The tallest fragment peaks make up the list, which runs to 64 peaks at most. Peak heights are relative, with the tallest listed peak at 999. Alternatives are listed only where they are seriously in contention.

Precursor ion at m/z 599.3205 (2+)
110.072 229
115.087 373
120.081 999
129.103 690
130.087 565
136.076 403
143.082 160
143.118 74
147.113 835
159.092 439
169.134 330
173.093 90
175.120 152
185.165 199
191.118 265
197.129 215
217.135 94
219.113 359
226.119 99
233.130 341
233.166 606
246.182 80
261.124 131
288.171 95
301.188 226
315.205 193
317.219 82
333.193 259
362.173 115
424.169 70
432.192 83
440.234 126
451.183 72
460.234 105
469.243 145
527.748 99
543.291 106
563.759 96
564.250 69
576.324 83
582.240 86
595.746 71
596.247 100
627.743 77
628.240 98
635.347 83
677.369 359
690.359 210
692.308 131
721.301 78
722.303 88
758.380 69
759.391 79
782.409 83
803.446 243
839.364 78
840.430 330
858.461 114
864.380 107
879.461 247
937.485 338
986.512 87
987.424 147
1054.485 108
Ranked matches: {"FIPYTMQAVK": "99%"}
Mods: none
Molecular formula: C57H88N12O14S
Theoretical neutral mass: 1196.6264 Da
Precursor error: +0.1 ppm
Matched intensity: 44%
Observed mass: 1196.626 Da
Residues whose order the peaks leave open: F1-I2, M6-Q7
Fragment matches:
| m/z | ion |
|---|---|
| 147.113 | y1 +K |
| 246.182 | y2 +V |
| 317.219 | y3 +A |
| 576.324 | y5 +MQ |
| 677.369 | y6 +T |
| 840.430 | y7 +Y |
| 937.485 | y8 +P |
| 469.243 | y8^2 |
| 129.103 | y1-H2O |
| 130.087 | y1-NH3 |
| 233.166 | a2 |
| 362.173 | internal PYT |
| 432.192 | internal TMQA |
| 692.308 | internal PYTMQA |
| 120.081 | immonium F |
| 136.076 | immonium Y |

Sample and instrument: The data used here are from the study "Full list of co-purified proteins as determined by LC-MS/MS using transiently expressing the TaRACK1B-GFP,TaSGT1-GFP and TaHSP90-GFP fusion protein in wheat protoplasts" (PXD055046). Source organism: Triticum aestivum. The proteins had been digested by trypsin. Precursor fragmentation: HCD.